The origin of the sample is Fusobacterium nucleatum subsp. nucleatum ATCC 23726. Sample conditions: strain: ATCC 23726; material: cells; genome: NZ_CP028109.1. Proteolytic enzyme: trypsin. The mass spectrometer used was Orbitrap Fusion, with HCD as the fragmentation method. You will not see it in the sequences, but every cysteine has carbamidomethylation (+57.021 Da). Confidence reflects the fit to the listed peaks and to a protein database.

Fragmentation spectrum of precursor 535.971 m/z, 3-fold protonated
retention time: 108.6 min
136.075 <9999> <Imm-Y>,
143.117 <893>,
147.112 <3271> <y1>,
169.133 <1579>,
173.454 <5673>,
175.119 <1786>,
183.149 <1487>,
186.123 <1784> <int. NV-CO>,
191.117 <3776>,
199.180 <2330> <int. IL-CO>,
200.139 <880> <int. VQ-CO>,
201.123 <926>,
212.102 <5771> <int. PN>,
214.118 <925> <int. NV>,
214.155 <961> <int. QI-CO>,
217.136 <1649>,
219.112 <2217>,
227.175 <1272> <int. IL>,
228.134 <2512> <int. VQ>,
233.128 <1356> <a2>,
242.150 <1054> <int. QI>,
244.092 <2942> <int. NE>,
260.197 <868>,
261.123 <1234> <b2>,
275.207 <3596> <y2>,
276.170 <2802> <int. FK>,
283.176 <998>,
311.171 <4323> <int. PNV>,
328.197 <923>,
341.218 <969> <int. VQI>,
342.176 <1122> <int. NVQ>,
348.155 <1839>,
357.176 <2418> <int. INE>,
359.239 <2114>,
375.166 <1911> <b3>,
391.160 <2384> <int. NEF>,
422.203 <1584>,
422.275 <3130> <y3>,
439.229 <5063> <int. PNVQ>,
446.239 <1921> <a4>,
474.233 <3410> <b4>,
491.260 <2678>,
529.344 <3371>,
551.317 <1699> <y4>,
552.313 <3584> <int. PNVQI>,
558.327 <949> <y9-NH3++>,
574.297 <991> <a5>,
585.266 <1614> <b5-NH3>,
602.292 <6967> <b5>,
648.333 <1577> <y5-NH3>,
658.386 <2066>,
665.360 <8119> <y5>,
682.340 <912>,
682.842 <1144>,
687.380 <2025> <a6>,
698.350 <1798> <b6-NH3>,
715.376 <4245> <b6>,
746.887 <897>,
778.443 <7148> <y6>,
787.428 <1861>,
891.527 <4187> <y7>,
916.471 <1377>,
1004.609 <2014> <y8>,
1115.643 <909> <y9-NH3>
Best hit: YPNVQILINEFKK (confidence 0.98)
Molecular formula: C76H120N18O20
Monoisotopic mass: 1604.8926 Da
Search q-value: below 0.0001
From protein: Hydrolase, alpha/beta domain protein (HMPREF0397_0645, D5RBR0)
Organism: Fusobacterium nucleatum